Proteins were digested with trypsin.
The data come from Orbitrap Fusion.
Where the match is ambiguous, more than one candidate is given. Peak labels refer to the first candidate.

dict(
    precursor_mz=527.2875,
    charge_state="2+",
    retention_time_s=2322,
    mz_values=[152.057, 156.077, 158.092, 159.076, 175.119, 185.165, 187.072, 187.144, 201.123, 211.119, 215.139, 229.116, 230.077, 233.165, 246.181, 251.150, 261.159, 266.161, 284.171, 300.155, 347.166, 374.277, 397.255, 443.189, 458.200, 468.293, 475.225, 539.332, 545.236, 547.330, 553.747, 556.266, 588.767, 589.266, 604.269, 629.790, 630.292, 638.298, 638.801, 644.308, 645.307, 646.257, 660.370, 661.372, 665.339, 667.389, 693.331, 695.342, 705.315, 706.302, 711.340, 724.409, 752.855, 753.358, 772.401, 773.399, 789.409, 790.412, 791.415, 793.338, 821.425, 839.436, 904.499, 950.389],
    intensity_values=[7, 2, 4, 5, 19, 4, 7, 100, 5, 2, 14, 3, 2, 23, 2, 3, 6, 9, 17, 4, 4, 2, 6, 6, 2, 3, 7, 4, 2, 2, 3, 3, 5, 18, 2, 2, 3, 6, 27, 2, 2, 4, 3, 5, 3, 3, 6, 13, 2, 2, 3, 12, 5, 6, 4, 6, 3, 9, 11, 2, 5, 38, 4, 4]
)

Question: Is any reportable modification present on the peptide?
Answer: The answer is no.

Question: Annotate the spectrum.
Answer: 284.171: y2; 397.255: y3; 468.293: y4; 539.332: y5; 667.389: y7; 724.409: y8; 839.436: y9; 215.139: b2; 266.161: y2-H2O; 821.425: y9-H2O; 187.144: a2; 230.077: int(DGG)

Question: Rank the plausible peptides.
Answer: TIDGGAAALHK
Estimated probability: 0.99

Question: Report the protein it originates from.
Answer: Shikimate kinase (aroK, Q5LSY0, Ruegeria pomeroyi), residues 11 to 21.

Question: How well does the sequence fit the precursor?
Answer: Computed m/z 527.2880, giving -1.0 ppm error.